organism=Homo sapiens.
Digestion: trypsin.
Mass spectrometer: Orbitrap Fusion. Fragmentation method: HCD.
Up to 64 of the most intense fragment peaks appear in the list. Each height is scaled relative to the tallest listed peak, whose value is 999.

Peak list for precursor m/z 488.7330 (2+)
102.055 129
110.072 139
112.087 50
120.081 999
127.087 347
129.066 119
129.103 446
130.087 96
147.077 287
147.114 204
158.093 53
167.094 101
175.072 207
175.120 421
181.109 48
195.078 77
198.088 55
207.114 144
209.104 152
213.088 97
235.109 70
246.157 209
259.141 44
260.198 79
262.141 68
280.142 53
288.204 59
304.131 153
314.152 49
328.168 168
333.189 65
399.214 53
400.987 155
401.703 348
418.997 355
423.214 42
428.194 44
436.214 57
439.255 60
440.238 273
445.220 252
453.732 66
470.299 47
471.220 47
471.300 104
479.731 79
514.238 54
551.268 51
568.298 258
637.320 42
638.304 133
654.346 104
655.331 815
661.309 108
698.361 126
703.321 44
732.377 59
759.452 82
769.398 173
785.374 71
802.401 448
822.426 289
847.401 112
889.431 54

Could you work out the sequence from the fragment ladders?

A neutral mass of 975.451 Da follows from the precursor at m/z 488.7330 with charge 2+.

y series, read from the C-terminus, starting from water plus a proton (19.018):
y1 175.120: +156.102 = R
y2 246.157: +71.037 = A
y? 440.238: +194.081 = a gap, perhaps G + H
y? 568.298: +128.060 = Q
y? 655.331: +87.033 = S
y? 802.401: +147.070 = F
y? 889.431: +87.030 = S
What is left from the last y ion to MH+: 87.03 = S

Result: SSFSQ<gap 194.081>AR, incomplete where a mass is shown.

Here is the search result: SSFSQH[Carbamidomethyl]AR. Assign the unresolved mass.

194.081 = H[Carbamidomethyl] (calculated 194.080)
Calculated mass 975.452 Da; observed 975.451 Da.

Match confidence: 0.90
Ion assignments: {"120.081": "imm. F", "655.331": "y5", "802.401": "y6", "175.120": "y1", "401.703": "y6(2+)", "147.077": "a2", "440.238": "y3", "568.298": "y4", "445.220": "y7(2+)", "246.157": "y2", "175.072": "b2", "328.168": "y5(2+)", "304.131": "b3-H2O", "207.114": "int(SF-CO)", "110.072": "imm. H", "638.304": "y5-NH3", "479.731": "precursor-H2O(2+)", "785.374": "y6-NH3", "235.109": "int(SF)", "436.214": "y7-H2O(2+)", "889.431": "y7", "158.093": "y1-NH3", "551.268": "y4-NH3", "112.087": "imm. R-NH3", "423.214": "y3-NH3", "637.320": "y5-H2O"}